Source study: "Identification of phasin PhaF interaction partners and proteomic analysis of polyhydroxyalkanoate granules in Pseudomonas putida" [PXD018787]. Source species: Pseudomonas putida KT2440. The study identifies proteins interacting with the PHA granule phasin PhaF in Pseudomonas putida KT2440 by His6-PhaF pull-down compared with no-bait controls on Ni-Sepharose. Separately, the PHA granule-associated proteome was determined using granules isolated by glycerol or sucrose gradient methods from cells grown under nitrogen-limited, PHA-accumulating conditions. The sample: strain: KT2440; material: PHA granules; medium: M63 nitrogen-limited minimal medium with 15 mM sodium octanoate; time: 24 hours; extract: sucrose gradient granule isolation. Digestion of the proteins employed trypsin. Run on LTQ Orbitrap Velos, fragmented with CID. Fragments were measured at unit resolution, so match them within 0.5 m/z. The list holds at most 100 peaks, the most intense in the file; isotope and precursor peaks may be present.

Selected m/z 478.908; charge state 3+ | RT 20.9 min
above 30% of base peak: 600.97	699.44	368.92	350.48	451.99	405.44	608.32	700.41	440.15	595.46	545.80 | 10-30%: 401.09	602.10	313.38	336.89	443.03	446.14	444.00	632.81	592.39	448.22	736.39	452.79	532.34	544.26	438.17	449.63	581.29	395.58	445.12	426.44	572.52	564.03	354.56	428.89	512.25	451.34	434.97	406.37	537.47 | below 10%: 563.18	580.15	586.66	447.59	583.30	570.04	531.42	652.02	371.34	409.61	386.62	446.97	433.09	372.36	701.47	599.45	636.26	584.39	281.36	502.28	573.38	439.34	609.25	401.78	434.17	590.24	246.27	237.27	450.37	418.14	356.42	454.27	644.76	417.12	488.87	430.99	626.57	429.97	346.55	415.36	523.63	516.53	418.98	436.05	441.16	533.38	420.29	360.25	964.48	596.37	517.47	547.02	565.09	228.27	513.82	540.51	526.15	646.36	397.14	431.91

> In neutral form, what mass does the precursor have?
It comes to 1433.702 Da, via (m/z − 1.00728) × 3.

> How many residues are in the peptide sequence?
The peptide is 13 residues long.

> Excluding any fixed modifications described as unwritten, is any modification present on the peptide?
Yes. Present: oxidation on M2.

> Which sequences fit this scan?
SM[Oxidation]HVHQPEAGVVK [almost certain, 99%]

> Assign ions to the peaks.
246.27: y2
350.48: y7^2+
368.92: b6^2+
532.34: y10^2+
545.80: b10^2+
595.46: b11^2+
600.97: y11^2+
608.32: b5
609.25: b5 isotope
699.44: y7
700.41: y7 isotope
736.39: b6
964.48: y9

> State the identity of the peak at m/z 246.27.
The ion y2 gives the peak at m/z 246.27; it corresponds to the last 2 residues (VK), charge 1+.